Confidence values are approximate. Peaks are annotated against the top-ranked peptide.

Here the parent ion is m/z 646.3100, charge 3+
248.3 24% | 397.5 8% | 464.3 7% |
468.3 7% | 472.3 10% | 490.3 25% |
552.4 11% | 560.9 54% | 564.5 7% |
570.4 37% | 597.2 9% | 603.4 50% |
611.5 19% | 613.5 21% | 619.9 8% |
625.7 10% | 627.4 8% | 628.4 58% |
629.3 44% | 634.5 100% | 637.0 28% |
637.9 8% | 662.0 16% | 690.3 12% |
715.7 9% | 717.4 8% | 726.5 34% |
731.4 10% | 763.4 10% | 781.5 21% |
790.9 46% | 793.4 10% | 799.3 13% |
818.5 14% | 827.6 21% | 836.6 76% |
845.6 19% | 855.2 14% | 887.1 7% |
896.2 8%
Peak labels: {"248.3": "y2", "464.3": "y4", "793.4": "y7", "560.9": "y10++", "611.5": "y11++", "662.0": "y12++", "726.5": "y13++", "790.9": "y14++", "855.2": "y15++", "570.4": "y15+++", "603.4": "y16+++", "845.6": "b15++", "896.2": "b16++", "468.3": "b4-H2O", "799.3": "b7-H2O", "836.6": "b15-H2O++", "887.1": "b16-H2O++"}
Rank 1: EVKEETTPTENSKSETK (90%)
Modifications: none
Chemical formula: C79H133N21O35
Cleavages seen: 11 of 16
Source protein: Thioredoxin-like fold domain-containing protein (BEMITA_LOCUS5156, A0A9P0A7T7)
Order taken from the database: P8-E10, N11-K13, S14-E15

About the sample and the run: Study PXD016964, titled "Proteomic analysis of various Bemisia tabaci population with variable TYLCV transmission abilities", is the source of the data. organism=Bemisia tabaci. Recorded for this sample: material: whole adult insects; medium: cotton seedlings. Protease: trypsin. Instrument used: LTQ Orbitrap Velos. The fragment scans are low resolution (about ±0.5 m/z).